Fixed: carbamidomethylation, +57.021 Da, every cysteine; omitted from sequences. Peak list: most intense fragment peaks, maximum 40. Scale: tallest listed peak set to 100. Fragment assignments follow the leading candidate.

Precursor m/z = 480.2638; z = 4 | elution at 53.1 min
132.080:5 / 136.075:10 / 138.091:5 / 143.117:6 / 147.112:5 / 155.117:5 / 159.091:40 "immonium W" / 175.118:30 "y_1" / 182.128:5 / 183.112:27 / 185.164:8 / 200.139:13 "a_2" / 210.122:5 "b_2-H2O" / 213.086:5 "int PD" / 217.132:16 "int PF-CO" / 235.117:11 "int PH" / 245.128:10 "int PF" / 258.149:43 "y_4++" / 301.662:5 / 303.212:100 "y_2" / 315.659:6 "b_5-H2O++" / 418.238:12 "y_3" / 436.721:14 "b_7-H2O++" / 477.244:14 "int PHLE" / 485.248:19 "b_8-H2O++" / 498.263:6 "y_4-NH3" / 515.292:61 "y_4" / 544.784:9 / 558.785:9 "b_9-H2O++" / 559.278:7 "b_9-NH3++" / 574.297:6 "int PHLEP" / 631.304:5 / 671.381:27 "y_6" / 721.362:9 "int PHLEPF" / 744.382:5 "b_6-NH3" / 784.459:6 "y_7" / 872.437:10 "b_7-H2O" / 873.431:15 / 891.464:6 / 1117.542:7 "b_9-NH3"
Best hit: QVWPHLEPFLGVPDKR
Match confidence: very likely
Elemental formula: C91H136N24O22; Calculated mass: 1917.0261 Da; Matched intensity: 81%; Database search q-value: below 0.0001; Order taken from the database: Q1-F9, G11-V12

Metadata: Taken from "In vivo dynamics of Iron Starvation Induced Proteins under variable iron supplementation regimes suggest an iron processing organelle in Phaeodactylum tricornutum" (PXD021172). Biological source: Phaeodactylum tricornutum. Conditions of this sample: material: cells. For digestion, trypsin was used. Source instrument: Q Exactive Plus.